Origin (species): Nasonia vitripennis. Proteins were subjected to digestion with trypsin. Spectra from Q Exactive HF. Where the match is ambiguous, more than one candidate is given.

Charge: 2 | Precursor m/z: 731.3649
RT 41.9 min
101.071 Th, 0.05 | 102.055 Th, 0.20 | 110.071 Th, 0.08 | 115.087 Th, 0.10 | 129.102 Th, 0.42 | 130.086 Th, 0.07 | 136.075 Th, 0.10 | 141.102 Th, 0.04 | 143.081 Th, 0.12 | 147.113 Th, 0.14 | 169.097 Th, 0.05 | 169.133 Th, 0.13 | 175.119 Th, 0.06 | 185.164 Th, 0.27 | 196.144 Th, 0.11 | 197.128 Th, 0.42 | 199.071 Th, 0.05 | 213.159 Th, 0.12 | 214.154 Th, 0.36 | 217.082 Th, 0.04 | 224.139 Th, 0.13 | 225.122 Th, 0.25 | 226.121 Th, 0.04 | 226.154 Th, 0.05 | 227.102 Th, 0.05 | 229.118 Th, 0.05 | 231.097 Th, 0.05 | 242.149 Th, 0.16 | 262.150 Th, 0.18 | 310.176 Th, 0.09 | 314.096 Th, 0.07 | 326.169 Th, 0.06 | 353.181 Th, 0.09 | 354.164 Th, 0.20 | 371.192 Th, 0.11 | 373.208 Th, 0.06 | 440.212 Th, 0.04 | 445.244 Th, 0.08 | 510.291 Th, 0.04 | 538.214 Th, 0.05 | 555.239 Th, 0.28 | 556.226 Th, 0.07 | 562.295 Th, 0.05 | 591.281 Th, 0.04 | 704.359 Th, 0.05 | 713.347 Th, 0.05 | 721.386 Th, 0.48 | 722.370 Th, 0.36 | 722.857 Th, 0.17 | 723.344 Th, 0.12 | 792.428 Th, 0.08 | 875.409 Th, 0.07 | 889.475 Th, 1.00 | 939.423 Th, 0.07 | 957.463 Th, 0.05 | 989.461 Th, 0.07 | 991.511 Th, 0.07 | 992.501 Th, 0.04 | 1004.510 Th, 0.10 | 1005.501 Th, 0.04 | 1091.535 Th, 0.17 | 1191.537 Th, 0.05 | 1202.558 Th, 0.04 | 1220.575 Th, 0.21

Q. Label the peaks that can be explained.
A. 147.113 = y1 +K, 310.176 = y2 +Y, 510.291 = y4 +SL, 721.386 = y6 +PN, 792.428 = y7 +A, 889.475 = y8 +P, 445.244 = y8++, 1004.510 = y9 +D, 1091.535 = y10 +S, 1220.575 = y11 +E, 242.149 = b2 +QL, 371.192 = b3 +E, 129.102 = y1-H2O, 130.086 = y1-NH3, 704.359 = y6-NH3, 1202.558 = y11-H2O, 224.139 = b2-H2O, 225.122 = b2-NH3, 353.181 = b3-H2O, 354.164 = b3-NH3, 440.212 = b4-H2O, 555.239 = b5-H2O, 556.226 = b5-NH3, 101.071 = a1, 214.154 = a2, 722.857 = p-NH3++, 141.102 = int PA-CO, 169.097 = int PA, 199.071 = int ES-H2O, 217.082 = int ES, 102.055 = Imm-E, 136.075 = Imm-Y

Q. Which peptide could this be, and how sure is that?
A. QLESDPAPNSLYK [firm, 99%]

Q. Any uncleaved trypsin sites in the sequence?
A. No missed cleavages.